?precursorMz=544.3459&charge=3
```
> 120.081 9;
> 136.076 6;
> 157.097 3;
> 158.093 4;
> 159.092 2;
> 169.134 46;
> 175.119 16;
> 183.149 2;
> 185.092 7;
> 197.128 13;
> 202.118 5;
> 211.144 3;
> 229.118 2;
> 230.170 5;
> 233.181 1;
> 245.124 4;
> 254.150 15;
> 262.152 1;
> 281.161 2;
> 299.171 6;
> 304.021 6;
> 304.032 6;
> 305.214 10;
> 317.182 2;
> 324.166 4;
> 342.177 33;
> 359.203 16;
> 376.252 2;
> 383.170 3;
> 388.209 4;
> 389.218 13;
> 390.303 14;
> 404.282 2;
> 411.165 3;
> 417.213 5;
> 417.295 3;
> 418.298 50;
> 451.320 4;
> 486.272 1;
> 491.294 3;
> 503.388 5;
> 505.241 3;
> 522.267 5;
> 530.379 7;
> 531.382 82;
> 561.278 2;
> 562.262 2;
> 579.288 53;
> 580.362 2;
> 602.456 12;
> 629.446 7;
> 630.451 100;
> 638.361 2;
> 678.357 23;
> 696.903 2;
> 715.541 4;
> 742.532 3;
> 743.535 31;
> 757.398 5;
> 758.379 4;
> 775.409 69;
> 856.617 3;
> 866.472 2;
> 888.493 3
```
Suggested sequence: [TMTpro]-LLVLLPVGYPSR
Probability: 0.99
Chemical formula: C72[13C]7H132N16[15N]2O18 | Error: +1.0 ppm | Matched intensity: 86% | Bonds covered: 11 of 11 | Measured neutral mass: 1630.016 Da | Order not fixed by the main ion series: none
Ions assigned:
```
> 120.081 9 "n/a";
> 136.076 6 "immonium Y";
> 157.097 3 "internal-VG";
> 158.093 4 "y1-NH3";
> 159.092 2 "n/a";
> 169.134 46 "internal-PV-CO";
> 175.119 16 "y1";
> 183.149 2 "internal-LP-CO";
> 185.092 7 "internal-PS";
> 197.128 13 "internal-PV";
> 202.118 5 "n/a";
> 211.144 3 "internal-LP";
> 229.118 2 "n/a";
> 230.170 5 "n/a";
> 233.181 1 "n/a";
> 245.124 4 "y2-NH3";
> 254.150 15 "internal-PVG";
> 262.152 1 "y2";
> 281.161 2 "n/a";
> 299.171 6 "n/a";
> 304.021 6 "n/a";
> 304.032 6 "n/a";
> 305.214 10 "tag ion";
> 317.182 2 "n/a";
> 324.166 4 "n/a";
> 342.177 33 "y3-NH3";
> 359.203 16 "y3";
> 376.252 2 "n/a";
> 383.170 3 "n/a";
> 388.209 4 "y7++";
> 389.218 13 "n/a";
> 390.303 14 "a1";
> 404.282 2 "n/a";
> 411.165 3 "n/a";
> 417.213 5 "internal-PVGY";
> 417.295 3 "n/a";
> 418.298 50 "b1";
> 451.320 4 "n/a";
> 486.272 1 "n/a";
> 491.294 3 "n/a";
> 503.388 5 "a2";
> 505.241 3 "y4-NH3";
> 522.267 5 "y4";
> 530.379 7 "n/a";
> 531.382 82 "b2";
> 561.278 2 "y5-H2O";
> 562.262 2 "y5-NH3";
> 579.288 53 "y5";
> 580.362 2 "n/a";
> 602.456 12 "a3";
> 629.446 7 "n/a";
> 630.451 100 "b3";
> 638.361 2 "n/a";
> 678.357 23 "y6";
> 696.903 2 "n/a";
> 715.541 4 "a4";
> 742.532 3 "n/a";
> 743.535 31 "b4";
> 757.398 5 "y7-H2O";
> 758.379 4 "y7-NH3";
> 775.409 69 "y7";
> 856.617 3 "b5";
> 866.472 2 "n/a";
> 888.493 3 "y8"
```

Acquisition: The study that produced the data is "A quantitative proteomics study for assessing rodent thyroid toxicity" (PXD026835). The sample was obtained from Rattus norvegicus. The protease here was trypsin. How were the spectra acquired? On Q Exactive HF, using HCD.